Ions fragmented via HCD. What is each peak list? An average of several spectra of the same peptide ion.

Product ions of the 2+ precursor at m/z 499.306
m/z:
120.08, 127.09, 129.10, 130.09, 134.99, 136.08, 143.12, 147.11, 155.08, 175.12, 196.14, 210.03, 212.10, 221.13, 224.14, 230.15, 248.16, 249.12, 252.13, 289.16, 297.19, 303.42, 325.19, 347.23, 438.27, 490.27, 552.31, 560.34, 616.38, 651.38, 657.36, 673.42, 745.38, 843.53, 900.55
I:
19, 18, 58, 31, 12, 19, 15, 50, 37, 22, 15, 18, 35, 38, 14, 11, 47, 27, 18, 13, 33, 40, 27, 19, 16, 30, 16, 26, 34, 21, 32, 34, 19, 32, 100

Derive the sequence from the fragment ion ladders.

For the precursor at m/z 499.306 in charge state 2+, the neutral mass is 996.597 Da.

y ions, from the C-terminus, starting at water plus a proton (19.018):
y1 147.11: +128.09 = K
y2 248.16: +101.05 = T
y3 347.23: +99.07 = V
y5 560.34: +213.11 = a gap that fits G + R, or N + V (order open)
y6 673.42: +113.08 = L/I
y8 843.53: +170.11 = a gap that fits A + V, or G + L/I (order open)
y9 900.55: +57.02 = G
From the last y ion to the whole peptide (MH+): 97.05 = P

Here is the b series, read from the N-terminus and starting from a proton (1.007):
b2 155.08: +154.07 = a gap that fits G + P (order open)
b3 212.10: +57.02 = G
b4 325.19: +113.09 = L/I
b5 438.27: +113.08 = L/I
b6 552.31: +114.04 = N
b7 651.38: +99.07 = V
Taking water and the last b ion from MH+ leaves 328.21 = an unresolved gap

The peptide PGGLINVVTK is the match, with a theoretical mass of 996.597 Da. Note that the steps do not separate L from I.

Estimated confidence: 0.99
Interpreted peaks: 127.09 a2, 129.10 y1-H2O, 130.09 y1-NH3, 147.11 y1, 155.08 b2, 212.10 b3, 230.15 y2-H2O, 248.16 y2, 297.19 a4, 325.19 b4, 347.23 y3, 438.27 b5, 552.31 b6, 560.34 y5, 651.38 b7, 673.42 y6, 843.53 y8, 900.55 y9